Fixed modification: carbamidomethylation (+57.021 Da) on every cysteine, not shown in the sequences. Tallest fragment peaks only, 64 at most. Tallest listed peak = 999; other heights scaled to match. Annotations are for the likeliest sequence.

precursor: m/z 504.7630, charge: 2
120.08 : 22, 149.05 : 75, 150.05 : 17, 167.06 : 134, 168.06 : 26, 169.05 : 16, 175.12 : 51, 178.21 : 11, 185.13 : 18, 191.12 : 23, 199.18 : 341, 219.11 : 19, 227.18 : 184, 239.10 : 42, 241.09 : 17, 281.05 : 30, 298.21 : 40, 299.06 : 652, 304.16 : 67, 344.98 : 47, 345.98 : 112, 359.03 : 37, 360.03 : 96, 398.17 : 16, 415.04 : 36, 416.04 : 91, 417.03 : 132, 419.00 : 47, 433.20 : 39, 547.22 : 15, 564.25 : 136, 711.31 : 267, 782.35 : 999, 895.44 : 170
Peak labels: {"y1": 175.12, "y2": 304.16, "y3": 433.20, "y4": 564.25, "y5": 711.31, "y6": 782.35, "y7": 895.44, "b2": 227.18, "b3": 298.21, "y4-17": 547.22, "a2": 199.18, "int(LA)": 185.13, "int(AF-28)": 191.12, "int(AF)": 219.11, "F immonium": 120.08}
Possible identities:
1) LLAFMEER | 0.99
Mods: none
Molecular formula: C45H73N11O13S
Intensity explained: 59%
Backbone bonds with an ion: 7 of 7
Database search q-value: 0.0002
Protein: Trithorax group protein osa (LOC113499557, A0A7E5W5B5)
Position in protein: 624-631
Protein's organism: Trichoplusia ni

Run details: The study covers Spodoptera frugiperda and Trichoplusia ni. The sample: strain: High Five; material: cells; extract: tryptic peptides, high pH reversed-phase prefractionated; method: MaxQuant Andromeda peak list, HCD FTMS. enzyme=trypsin. The peak lists were processed by MaxQuant, which moves fragments of known charge to their 1+ m/z.